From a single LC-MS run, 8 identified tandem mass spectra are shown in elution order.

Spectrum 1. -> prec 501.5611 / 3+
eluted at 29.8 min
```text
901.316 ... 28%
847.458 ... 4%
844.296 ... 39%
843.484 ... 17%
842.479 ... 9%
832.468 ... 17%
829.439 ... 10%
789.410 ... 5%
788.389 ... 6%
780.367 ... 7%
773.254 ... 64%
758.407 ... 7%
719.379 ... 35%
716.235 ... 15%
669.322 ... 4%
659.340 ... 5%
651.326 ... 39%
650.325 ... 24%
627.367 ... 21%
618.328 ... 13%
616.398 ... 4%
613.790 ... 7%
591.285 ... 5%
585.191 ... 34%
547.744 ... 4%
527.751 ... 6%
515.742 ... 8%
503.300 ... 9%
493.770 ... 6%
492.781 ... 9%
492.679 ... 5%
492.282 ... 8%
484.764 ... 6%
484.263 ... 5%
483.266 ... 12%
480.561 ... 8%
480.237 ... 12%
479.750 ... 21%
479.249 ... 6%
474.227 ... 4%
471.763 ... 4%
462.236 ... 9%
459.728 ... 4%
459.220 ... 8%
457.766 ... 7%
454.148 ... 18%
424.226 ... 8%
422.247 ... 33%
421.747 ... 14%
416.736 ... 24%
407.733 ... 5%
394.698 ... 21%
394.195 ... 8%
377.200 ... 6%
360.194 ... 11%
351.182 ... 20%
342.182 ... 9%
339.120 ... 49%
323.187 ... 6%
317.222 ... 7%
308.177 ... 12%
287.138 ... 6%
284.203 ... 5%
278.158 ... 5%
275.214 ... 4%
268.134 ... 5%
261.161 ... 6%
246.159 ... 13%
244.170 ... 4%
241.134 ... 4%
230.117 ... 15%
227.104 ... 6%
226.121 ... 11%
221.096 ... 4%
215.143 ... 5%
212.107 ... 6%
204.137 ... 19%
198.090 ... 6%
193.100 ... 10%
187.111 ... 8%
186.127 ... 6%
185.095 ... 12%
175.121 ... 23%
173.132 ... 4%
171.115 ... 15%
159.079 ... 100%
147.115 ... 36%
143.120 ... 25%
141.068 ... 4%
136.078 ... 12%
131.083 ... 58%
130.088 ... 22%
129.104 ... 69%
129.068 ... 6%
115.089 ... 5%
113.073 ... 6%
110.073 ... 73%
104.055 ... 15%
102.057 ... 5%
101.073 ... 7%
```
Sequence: M(ox)ETAHHEIEMMK
P(correct): 90%
Precursor mass error: +16.7 ppm | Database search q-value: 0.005 | Protein's organism: Brochothrix thermosphacta
Explained peaks: 102.057 [imm(E)], 104.055 [imm(M)], 110.073 [imm(H)], 129.104 [y1-H2O], 130.088 [y1-NH3], 147.115 [y1], 278.158 [y2], 459.220 [y7++], 527.751 [y8++], 547.744 [b9++], 613.790 [y10++], 651.326 [y5], 669.322 [y11-H2O++], 780.367 [y6]

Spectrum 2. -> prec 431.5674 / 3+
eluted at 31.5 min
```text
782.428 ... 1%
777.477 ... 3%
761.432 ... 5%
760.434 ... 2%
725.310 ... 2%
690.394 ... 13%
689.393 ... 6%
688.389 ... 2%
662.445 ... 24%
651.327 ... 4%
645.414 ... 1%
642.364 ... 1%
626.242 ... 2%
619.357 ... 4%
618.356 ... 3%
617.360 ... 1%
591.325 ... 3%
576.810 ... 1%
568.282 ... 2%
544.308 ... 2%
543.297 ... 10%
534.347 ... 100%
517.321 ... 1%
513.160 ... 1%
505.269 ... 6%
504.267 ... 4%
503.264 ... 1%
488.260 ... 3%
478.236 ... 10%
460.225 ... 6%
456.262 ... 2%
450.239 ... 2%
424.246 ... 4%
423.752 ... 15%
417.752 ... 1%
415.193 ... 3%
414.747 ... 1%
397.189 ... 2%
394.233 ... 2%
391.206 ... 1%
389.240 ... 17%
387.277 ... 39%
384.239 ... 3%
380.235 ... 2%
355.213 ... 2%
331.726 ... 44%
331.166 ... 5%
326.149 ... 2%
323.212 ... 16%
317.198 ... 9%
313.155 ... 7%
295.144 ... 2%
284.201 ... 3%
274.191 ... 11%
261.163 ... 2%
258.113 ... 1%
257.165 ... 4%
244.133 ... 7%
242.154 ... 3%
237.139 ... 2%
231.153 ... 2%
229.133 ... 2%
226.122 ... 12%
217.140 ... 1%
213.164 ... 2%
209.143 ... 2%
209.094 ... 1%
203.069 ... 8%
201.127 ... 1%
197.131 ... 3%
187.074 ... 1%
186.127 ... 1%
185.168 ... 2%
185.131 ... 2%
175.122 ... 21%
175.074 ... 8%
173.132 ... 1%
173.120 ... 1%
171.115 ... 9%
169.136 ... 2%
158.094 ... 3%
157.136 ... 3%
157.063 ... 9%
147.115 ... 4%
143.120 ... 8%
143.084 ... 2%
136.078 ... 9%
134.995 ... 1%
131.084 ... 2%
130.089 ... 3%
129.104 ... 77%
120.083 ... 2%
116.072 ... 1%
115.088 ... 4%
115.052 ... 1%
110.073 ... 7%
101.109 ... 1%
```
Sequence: KMIDYVSTHAK
P(correct): 90%
Precursor mass error: +16.2 ppm | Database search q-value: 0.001
Explained peaks: 101.109 [a1], 110.073 [imm(H)], 129.104 [y1-H2O], 130.089 [y1-NH3], 136.078 [imm(Y)], 147.115 [y1], 201.127 [y2-NH3], 355.213 [y3], 456.262 [y4], 488.260 [b4], 543.297 [y5], 642.364 [y6], 651.327 [b5]

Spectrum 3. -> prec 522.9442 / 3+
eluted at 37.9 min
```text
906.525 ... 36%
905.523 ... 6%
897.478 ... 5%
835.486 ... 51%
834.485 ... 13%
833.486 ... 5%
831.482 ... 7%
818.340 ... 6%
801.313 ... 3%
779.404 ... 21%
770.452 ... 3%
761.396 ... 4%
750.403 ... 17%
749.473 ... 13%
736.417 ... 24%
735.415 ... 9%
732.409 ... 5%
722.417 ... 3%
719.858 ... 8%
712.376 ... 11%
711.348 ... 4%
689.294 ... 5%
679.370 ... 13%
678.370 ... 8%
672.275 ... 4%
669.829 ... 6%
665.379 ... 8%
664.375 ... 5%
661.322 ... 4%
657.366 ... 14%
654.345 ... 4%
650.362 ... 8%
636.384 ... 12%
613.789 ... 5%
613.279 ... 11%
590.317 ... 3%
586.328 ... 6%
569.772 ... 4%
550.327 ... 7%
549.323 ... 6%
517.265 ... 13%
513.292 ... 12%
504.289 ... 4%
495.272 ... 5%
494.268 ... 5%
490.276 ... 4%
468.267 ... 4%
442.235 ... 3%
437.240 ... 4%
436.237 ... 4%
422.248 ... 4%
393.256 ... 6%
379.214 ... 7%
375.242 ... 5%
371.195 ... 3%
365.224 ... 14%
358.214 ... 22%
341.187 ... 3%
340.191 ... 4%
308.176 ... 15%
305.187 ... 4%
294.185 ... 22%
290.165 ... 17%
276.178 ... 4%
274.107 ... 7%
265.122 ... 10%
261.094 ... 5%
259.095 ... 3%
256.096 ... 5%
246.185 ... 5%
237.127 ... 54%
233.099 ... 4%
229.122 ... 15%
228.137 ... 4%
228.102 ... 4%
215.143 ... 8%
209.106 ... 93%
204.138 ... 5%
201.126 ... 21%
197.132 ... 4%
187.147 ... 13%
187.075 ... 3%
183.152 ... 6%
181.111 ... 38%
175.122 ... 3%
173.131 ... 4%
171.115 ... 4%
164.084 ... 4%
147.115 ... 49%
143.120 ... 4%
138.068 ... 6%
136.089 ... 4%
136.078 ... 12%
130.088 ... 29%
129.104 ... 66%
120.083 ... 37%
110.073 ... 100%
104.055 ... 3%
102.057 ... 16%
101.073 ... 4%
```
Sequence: KMEENGELDKFVK
P(correct): 90%
Precursor mass error: +22.2 ppm | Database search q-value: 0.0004
Explained peaks: 102.057 [imm(E)], 104.055 [imm(M)], 120.083 [imm(F)], 129.104 [y1-H2O], 130.088 [y1-NH3], 147.115 [y1], 197.132 [y3++], 246.185 [y2], 375.242 [y6++], 393.256 [y3], 468.267 [y8++], 517.265 [precursor-NH3+++], 636.384 [y5], 654.345 [y11++], 661.322 [b11++], 672.275 [b6-NH3], 689.294 [b6], 711.348 [y12-NH3++], 719.858 [y12++], 749.473 [y6], 801.313 [b7-NH3], 818.340 [b7]
Likely also present: HAVAGIEAFK (2+), giving 209.106 [b2], 294.185 [y2], 308.176 [b3], 365.224 [y3], 379.214 [b4], 436.237 [b5], 494.268 [y4], 549.323 [b6], 664.375 [y6], 678.370 [b7], 735.415 [y7], 834.485 [y8], 905.523 [y9]

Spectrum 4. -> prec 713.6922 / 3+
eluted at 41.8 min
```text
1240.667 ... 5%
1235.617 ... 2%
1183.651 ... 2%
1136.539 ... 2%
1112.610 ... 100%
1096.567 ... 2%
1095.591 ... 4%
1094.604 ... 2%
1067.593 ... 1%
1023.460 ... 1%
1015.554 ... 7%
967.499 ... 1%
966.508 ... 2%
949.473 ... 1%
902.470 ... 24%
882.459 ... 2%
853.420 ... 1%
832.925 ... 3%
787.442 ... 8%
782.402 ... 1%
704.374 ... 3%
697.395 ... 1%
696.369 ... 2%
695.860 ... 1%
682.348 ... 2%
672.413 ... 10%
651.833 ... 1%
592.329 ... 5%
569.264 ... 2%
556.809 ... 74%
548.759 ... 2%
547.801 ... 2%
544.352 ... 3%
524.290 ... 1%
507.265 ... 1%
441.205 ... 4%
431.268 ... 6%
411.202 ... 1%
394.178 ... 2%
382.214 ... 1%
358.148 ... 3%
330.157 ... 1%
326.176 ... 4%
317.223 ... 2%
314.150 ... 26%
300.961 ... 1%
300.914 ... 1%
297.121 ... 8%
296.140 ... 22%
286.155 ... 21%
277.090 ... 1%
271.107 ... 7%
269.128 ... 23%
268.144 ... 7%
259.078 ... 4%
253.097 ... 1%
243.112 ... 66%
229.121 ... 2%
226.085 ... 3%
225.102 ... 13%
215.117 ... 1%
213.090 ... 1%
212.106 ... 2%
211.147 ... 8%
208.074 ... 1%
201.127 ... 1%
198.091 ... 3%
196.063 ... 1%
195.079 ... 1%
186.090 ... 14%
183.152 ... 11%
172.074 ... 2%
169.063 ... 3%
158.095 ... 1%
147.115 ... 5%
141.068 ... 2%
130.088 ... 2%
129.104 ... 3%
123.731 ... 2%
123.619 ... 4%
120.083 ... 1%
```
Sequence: EM(ox)VVTNTIVLTEDKQC(cam)DK
P(correct): 90%
Precursor mass error: +14.6 ppm | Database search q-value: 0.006 | Protein's organism: Brochothrix thermosphacta
Explained peaks: 129.104 [y1-H2O], 130.088 [y1-NH3], 147.115 [y1], 213.090 [b2-CH4SO], 259.078 [b2-H2O], 277.090 [b2], 358.148 [b3-H2O], 782.402 [y13++], 832.925 [y14++], 882.459 [y15++], 1023.460 [y8], 1136.539 [y9], 1235.617 [y10]
Likely also present: ANGAPIDDGAINGIK (2+), giving 186.090 [b2], 243.112 [b3], 314.150 [b4], 317.223 [y3], 411.202 [b5], 431.268 [y4], 524.290 [b6], 544.352 [y5], 672.413 [y7], 787.442 [y8], 902.470 [y9], 1015.554 [y10], 1112.610 [y11], 1183.651 [y12], 1240.667 [y13]

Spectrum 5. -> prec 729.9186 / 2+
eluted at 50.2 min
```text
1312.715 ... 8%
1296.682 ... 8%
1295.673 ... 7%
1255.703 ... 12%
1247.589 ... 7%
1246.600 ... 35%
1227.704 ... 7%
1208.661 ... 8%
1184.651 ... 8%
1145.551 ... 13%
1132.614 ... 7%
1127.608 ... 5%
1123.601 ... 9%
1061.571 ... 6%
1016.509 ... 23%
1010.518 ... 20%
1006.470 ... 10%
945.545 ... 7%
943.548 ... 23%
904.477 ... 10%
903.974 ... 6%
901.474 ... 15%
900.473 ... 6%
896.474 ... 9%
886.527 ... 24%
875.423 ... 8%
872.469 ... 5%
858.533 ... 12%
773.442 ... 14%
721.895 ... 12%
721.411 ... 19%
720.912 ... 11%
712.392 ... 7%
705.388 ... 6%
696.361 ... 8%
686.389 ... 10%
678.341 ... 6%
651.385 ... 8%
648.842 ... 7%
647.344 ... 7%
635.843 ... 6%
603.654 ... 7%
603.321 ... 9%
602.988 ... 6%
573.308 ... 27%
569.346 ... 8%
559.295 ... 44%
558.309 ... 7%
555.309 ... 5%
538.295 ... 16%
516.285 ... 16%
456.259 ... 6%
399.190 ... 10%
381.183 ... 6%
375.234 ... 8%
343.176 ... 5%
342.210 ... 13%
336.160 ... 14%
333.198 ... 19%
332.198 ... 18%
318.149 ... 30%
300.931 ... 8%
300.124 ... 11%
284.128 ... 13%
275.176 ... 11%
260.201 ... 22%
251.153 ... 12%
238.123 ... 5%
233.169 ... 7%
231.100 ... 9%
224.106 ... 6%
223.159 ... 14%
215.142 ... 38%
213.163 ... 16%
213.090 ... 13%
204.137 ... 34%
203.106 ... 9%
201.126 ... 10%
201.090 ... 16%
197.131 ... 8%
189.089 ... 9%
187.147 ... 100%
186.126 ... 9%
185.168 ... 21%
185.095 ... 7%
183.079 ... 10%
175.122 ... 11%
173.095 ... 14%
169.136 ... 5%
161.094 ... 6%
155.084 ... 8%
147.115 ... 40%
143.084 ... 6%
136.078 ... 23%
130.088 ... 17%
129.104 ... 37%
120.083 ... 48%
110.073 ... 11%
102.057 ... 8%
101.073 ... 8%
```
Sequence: RGEILGFLGPSGAGK
P(correct): 99%
Precursor mass error: +16.2 ppm | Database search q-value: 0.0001 | Protein's organism: Brochothrix thermosphacta
Explained peaks: 102.057 [imm(E)], 120.083 [imm(F)], 129.104 [y1-H2O], 130.088 [y1-NH3], 147.115 [y1], 186.126 [y2-H2O], 204.137 [y2], 275.176 [y3], 332.198 [y4], 343.176 [b3], 456.259 [b4], 516.285 [y6], 569.346 [b5], 573.308 [y7], 686.389 [y8], 720.912 [precursor-H2O++], 721.411 [precursor-NH3++], 773.442 [b7], 858.533 [a8], 872.469 [y10-H2O], 886.527 [b8], 943.548 [b9], 1184.651 [b12], 1227.704 [a13], 1255.703 [b13], 1312.715 [b14]
Likely also present: TLTEDSYIYDLK (2+), giving 215.142 [b2], 260.201 [y2], 538.295 [y4], 651.385 [y5], 901.474 [y7], 1016.509 [y8], 1145.551 [y9], 1246.600 [y10]

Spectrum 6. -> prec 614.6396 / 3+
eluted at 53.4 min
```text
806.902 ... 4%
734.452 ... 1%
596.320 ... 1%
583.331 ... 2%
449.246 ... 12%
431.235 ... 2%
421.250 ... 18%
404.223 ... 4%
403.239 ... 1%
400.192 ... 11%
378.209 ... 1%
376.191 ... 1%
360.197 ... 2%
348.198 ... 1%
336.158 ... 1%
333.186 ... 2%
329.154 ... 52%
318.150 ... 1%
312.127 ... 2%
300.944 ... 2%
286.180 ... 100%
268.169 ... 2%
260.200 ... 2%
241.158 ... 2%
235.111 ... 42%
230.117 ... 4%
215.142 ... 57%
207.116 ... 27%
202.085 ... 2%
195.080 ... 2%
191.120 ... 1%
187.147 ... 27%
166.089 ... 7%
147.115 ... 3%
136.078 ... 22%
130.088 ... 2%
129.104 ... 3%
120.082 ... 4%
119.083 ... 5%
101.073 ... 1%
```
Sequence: TQSNMDGMDKFVEVLK
P(correct): 90%
Precursor mass error: +14.7 ppm | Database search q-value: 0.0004 | Protein's organism: Brochothrix thermosphacta
Explained peaks: 101.073 [imm(Q)], 120.082 [imm(F)], 129.104 [y1-H2O], 130.088 [y1-NH3], 147.115 [y1], 230.117 [b2], 260.200 [y2], 583.331 [y10++], 734.452 [y6], 806.902 [y14++]

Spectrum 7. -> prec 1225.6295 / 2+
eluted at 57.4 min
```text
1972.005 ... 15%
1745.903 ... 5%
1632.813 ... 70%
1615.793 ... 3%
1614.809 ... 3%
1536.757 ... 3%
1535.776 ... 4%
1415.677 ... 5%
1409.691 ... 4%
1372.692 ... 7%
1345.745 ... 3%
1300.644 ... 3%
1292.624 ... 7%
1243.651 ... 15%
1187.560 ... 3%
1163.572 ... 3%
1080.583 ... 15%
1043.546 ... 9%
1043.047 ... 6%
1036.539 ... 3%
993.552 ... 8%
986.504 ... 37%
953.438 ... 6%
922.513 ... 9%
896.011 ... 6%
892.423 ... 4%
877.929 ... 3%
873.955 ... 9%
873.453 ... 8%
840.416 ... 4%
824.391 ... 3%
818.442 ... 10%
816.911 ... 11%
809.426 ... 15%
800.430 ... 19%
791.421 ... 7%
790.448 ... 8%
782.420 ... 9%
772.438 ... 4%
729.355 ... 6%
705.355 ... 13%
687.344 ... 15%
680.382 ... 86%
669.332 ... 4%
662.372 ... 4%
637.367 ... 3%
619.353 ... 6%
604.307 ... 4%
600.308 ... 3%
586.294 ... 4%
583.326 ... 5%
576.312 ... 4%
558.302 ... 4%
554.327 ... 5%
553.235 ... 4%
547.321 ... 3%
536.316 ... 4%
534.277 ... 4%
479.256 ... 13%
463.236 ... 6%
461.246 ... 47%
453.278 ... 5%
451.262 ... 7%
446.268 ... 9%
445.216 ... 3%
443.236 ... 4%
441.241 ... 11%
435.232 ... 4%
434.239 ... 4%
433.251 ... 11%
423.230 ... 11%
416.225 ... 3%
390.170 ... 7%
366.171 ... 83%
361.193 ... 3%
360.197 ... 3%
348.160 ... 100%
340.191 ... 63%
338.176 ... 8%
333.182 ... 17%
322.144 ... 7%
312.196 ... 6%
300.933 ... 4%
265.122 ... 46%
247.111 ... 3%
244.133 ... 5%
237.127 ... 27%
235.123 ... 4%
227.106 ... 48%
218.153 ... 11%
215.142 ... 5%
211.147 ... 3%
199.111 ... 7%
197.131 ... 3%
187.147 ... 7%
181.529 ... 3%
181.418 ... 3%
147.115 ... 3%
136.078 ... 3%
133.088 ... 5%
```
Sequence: TYTLPELPYEYSALEPHIDAK
P(correct): 99%
Precursor mass error: +16.0 ppm | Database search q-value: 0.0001
Explained peaks: 136.078 [imm(Y)], 147.115 [y1], 187.147 [int. TL-CO], 197.131 [int. TL-H2O], 199.111 [int. PE-CO], 211.147 [int. LP], 215.142 [int. TL], 218.153 [y2], 227.106 [int. PE], 235.123 [int. PH], 237.127 [a2], 247.111 [b2-H2O], 265.122 [b2], 312.196 [int. TLP], 322.144 [int. YSA], 333.182 [y3], 338.176 [a3], 340.191 [int. LPE], 348.160 [b3-H2O], 366.171 [b3], 390.170 [int. PYE], 435.232 [int. YSAL], 441.241 [int. TLPE], 446.268 [y4], 451.262 [a4], 453.278 [int. LPEL], 461.246 [b4-H2O], 463.236 [int. PHID], 479.256 [b4], 534.277 [int. PHIDA], 553.235 [int. PYEY], 558.302 [b5-H2O], 576.312 [b5], 583.326 [y5], 600.308 [int. PELPY], 662.372 [y6-H2O], 680.382 [y6], 687.344 [b6-H2O], 705.355 [b6], 729.355 [int. PELPYE], 790.448 [a7], 791.421 [y7-H2O], 800.430 [b7-H2O], 809.426 [y7], 816.911 [y14++], 818.442 [b7], 873.453 [y15++], 873.955 [y15++ iso1], 922.513 [y8], 986.504 [y17++], 993.552 [y9], 1043.047 [y18++], 1043.546 [y18++ iso1], 1080.583 [y10], 1243.651 [y11], 1372.692 [y12], 1614.809 [y14-H2O], 1615.793 [y14-NH3], 1632.813 [y14], 1745.903 [y15], 1972.005 [y17]

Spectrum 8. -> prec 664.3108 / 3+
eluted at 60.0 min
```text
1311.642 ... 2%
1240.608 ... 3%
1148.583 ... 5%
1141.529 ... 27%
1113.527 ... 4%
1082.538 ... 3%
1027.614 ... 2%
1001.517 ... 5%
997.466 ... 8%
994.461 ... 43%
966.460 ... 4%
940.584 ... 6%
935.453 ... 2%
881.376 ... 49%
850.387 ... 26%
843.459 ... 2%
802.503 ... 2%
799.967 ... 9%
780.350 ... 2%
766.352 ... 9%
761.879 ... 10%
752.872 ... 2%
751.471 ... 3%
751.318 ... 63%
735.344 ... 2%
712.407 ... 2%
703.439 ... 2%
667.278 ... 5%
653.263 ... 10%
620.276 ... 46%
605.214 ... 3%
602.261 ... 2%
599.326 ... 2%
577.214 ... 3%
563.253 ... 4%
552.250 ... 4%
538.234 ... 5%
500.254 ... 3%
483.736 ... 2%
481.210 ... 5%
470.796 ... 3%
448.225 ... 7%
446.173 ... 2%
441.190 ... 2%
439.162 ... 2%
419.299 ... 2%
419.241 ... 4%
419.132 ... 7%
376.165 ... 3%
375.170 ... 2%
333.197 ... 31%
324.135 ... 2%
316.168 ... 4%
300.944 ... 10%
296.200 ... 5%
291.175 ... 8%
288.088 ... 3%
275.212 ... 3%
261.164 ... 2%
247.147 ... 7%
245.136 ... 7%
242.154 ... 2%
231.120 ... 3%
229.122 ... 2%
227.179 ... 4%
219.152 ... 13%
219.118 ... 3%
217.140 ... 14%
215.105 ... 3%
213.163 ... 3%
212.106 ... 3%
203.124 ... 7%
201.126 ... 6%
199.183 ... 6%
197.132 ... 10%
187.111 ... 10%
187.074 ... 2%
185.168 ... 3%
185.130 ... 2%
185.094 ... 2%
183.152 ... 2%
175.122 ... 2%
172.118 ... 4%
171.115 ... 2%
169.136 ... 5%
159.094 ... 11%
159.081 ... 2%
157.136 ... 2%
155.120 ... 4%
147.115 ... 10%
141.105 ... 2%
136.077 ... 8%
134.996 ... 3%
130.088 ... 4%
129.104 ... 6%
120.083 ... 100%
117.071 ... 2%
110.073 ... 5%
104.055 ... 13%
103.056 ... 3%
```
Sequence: DVDAHDIDIFVMGDDWK
P(correct): 99%
Precursor mass error: +16.4 ppm | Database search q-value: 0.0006 | Protein's organism: Brochothrix thermosphacta
Explained peaks: 104.055 [imm(M)], 110.073 [imm(H)], 120.083 [imm(F)], 129.104 [y1-H2O], 130.088 [y1-NH3], 147.115 [y1], 159.094 [imm(W)], 187.074 [int. DA], 187.111 [a2], 201.126 [int. DI-CO], 203.124 [int. VM-CO], 215.105 [b2], 219.152 [int. FV-CO], 229.122 [int. DI], 231.120 [int. VM], 247.147 [int. FV], 261.164 [int. IF], 288.088 [int. GDD], 316.168 [y2-NH3], 324.135 [int. DAH], 333.197 [y2], 376.165 [y6++], 419.132 [int. MGDD], 439.162 [int. DAHD], 441.190 [b8++], 448.225 [y3], 481.210 [int. HDID], 538.234 [b5], 563.253 [y4], 602.261 [y5-H2O], 620.276 [y5], 653.263 [b6], 751.318 [y6], 766.352 [b7], 850.387 [y7], 881.376 [b8], 966.460 [a9], 994.461 [b9], 997.466 [y8], 1141.529 [b10], 1240.608 [b11]

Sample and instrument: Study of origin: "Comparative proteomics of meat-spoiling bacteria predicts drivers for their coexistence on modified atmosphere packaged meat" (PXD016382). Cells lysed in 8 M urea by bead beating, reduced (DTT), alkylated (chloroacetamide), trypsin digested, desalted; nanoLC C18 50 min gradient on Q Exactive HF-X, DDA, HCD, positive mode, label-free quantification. The sample: material: bacterial cells; medium: meat simulation medium; time: exponential growth phase. Protease: trypsin. How were the spectra acquired? On Q Exactive HF-X, using HCD.